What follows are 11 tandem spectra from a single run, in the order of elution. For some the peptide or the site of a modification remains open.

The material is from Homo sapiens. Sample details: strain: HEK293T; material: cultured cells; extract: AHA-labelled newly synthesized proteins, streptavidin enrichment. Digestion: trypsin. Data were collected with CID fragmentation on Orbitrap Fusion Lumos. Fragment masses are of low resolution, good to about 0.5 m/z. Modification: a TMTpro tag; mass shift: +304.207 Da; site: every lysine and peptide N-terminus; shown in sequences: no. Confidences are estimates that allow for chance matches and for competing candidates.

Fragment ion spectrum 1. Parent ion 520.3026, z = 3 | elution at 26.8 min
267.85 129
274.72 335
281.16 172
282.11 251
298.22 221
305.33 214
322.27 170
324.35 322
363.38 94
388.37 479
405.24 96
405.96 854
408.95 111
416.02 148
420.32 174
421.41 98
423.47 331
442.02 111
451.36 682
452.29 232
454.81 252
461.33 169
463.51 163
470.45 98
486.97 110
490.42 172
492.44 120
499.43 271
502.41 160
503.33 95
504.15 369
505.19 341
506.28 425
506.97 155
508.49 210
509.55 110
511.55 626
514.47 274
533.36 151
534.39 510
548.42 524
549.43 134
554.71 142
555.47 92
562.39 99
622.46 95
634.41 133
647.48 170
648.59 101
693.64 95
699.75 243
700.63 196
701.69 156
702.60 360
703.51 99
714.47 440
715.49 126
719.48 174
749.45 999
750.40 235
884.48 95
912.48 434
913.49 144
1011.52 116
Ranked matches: {"FGHHEVPK": "fairly high, 90%"}
Intensity explained: 21%
Protein match: Olfactory receptor 52D1 (OR52D1, Q9H346)
Protein's organism: Homo sapiens
Labelled peaks:
| m/z | ion |
|---|---|
| 451.36 | y1 |
| 548.42 | y2 |
| 274.72 | y2^2+ |
| 647.48 | y3 |
| 912.48 | b5 |
| 1011.52 | b6 |
| 506.28 | b6^2+ |
| 554.71 | y7^2+ or b7^2+ |
| 514.47 | precursor-H2O^3+ |
| 549.43 | y2 isotope |

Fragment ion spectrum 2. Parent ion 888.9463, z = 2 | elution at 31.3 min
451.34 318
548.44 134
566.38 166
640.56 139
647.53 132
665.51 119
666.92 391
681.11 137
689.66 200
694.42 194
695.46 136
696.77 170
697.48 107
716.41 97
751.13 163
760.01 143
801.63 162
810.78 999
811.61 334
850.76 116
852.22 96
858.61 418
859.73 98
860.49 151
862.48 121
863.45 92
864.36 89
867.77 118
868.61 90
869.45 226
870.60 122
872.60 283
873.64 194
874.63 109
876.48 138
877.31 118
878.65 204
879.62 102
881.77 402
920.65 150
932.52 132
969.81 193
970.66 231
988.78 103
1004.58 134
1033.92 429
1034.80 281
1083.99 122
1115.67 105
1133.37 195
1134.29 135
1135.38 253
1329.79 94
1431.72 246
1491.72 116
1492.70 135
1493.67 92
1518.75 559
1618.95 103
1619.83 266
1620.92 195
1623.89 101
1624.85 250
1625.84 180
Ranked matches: unidentified

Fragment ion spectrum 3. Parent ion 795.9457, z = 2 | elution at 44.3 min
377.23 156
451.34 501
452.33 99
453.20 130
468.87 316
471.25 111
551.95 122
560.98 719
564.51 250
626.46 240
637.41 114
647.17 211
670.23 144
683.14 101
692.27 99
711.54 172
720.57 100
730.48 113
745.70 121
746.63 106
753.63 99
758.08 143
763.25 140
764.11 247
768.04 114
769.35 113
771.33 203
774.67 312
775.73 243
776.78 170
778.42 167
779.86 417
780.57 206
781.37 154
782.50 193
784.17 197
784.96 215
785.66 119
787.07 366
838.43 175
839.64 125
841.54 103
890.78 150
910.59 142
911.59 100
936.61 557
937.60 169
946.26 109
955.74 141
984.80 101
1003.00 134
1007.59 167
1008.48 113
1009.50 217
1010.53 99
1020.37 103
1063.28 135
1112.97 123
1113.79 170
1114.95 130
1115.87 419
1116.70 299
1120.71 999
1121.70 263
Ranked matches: unknown

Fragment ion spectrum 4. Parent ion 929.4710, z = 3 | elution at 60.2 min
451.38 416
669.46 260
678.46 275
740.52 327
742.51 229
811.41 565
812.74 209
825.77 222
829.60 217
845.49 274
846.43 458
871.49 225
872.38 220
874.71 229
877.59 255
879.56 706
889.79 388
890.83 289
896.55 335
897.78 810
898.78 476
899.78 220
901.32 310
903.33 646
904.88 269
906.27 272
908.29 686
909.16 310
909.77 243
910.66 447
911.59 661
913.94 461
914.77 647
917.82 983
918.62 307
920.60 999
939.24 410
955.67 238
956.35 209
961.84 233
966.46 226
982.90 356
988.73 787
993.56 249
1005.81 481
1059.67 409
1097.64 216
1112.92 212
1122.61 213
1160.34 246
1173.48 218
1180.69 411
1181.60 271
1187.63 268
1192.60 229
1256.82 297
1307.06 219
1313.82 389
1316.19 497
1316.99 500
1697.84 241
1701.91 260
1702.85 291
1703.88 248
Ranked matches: unassigned

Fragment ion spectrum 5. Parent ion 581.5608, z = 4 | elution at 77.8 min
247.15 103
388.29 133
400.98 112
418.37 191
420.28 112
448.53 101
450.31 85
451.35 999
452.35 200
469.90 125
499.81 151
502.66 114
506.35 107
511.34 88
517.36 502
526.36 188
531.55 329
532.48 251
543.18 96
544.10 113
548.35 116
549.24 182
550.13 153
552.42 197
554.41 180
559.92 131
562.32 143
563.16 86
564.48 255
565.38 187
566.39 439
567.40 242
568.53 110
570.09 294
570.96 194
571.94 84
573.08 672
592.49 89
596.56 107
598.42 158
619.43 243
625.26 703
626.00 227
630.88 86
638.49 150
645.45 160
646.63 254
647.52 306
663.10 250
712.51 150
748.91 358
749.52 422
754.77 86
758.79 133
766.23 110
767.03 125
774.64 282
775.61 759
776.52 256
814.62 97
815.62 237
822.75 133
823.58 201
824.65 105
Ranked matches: unassigned

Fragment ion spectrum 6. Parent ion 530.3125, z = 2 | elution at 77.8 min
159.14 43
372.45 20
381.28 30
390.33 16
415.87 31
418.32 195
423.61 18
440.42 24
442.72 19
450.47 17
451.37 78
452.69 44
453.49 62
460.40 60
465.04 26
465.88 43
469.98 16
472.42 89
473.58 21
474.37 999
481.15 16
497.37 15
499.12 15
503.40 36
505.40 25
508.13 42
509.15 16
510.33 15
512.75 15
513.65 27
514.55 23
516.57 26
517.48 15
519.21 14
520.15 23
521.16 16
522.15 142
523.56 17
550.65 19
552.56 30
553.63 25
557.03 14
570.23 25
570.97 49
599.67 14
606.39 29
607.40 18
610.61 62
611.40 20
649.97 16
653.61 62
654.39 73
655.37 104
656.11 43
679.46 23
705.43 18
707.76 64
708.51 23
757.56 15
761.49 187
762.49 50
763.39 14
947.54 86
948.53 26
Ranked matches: unidentified

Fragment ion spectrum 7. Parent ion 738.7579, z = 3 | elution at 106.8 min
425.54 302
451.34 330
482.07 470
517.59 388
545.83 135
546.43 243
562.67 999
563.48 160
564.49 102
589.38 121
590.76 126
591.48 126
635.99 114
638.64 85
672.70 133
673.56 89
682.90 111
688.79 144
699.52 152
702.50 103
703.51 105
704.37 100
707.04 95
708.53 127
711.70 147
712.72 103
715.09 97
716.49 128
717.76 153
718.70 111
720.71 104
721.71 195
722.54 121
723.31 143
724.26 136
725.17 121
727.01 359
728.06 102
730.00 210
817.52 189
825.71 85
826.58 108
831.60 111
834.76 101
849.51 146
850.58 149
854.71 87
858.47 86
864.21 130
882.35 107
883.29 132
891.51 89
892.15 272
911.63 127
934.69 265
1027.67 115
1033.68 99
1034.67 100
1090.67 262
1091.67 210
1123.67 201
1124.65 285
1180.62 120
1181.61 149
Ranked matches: no peptide assigned

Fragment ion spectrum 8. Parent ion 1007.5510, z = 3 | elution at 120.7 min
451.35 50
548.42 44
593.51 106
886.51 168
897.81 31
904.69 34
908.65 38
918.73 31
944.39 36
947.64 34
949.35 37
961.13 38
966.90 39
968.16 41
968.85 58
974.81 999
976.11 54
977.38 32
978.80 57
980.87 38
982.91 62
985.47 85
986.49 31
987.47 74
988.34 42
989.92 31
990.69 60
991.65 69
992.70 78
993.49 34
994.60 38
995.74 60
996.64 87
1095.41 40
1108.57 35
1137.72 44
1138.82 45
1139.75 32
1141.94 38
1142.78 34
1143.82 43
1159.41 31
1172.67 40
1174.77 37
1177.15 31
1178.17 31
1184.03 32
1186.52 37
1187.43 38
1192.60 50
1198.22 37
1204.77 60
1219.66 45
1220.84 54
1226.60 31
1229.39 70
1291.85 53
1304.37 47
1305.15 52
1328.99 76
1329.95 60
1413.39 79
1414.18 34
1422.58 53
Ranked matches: no reliable match

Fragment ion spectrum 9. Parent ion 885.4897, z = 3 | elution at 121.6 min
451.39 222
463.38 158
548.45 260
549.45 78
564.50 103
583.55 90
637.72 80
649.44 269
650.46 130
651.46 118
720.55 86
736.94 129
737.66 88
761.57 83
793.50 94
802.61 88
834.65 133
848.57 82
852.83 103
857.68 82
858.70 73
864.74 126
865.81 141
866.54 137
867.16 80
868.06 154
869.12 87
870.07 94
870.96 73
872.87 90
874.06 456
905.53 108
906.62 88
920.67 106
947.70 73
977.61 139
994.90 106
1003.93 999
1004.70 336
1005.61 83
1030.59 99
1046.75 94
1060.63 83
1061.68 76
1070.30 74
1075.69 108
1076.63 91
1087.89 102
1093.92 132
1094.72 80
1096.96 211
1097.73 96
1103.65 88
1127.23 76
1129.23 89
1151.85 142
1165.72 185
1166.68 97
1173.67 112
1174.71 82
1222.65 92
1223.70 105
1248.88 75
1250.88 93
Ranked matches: unknown

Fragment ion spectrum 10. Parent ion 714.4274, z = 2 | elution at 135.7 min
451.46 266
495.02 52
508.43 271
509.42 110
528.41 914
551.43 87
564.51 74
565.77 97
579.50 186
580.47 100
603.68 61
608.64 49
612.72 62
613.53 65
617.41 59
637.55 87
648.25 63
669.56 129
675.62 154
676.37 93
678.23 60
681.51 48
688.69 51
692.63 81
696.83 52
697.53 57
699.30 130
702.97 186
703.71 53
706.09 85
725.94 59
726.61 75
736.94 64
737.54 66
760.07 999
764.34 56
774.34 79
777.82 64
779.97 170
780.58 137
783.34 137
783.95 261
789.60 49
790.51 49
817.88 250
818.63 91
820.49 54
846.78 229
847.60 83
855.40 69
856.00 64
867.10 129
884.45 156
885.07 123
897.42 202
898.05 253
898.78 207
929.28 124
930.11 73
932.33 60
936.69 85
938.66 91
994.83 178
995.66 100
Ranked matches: not identified

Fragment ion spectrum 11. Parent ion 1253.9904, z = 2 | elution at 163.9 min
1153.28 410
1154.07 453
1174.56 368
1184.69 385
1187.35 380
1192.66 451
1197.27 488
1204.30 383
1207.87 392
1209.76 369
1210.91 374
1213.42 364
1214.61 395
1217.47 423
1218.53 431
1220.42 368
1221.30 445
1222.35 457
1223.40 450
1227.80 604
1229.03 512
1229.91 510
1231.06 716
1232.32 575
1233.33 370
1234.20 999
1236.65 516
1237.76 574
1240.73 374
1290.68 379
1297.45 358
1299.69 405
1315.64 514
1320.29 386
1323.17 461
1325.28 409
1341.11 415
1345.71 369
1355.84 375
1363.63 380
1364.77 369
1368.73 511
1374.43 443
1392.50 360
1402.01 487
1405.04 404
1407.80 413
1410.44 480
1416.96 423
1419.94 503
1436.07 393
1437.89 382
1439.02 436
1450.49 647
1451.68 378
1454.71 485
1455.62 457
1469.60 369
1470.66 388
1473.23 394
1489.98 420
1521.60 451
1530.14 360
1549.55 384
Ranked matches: unassigned